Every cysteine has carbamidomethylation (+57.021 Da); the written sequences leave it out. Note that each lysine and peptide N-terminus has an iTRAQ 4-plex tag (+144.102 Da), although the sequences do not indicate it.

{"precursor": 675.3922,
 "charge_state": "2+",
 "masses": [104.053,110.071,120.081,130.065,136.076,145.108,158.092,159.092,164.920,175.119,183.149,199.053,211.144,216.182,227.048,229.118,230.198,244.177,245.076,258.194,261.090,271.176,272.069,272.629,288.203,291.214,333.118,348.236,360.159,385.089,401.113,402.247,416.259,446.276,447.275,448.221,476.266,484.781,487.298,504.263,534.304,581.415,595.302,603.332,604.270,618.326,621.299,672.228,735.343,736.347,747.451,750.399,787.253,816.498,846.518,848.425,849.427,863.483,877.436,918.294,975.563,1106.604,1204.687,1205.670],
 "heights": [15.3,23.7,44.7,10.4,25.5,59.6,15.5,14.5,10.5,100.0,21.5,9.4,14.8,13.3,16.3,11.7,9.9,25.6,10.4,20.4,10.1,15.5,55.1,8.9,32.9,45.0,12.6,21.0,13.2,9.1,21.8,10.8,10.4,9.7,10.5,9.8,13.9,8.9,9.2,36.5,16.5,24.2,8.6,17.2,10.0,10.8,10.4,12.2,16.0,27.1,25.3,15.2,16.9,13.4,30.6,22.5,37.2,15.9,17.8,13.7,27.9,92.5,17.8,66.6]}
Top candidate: VMEVFLAQLR, confident, 99%
PTMs: only the fixed ones; Formula: C59[13C]3H104N15[15N]O15S; Monoisotopic mass: 1348.7659 Da; Precursor mass error: +2.9 ppm; Protein: GPI-anchor transamidase component PIGS (Pigs, Q6PD26); Protein positions: 385-394; Species: Mus musculus; Order not fixed by the main ion series: none
Ions assigned: 175.119 = y1, 288.203 = y2, 416.259 = y3, 487.298 = y4, 747.451 = y6, 846.518 = y7, 975.563 = y8, 1106.604 = y9, 244.177 = b1, 504.263 = b3, 603.332 = b4, 750.399 = b5, 863.483 = b6, 158.092 = y1-NH3, 271.176 = y2-NH3, 216.182 = a1, 476.266 = a3, 360.159 = int(MEV), 104.053 = M immonium, 120.081 = F immonium, 145.108 = intact tag

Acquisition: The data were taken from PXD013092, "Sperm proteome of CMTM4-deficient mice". Sample from Mus musculus. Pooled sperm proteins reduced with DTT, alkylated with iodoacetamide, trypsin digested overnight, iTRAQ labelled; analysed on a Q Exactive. Sample details: material: sperm; itraq mix: Cmtm4 knockout and wild type. Cleaved with trypsin. The measurements were made on Q Exactive.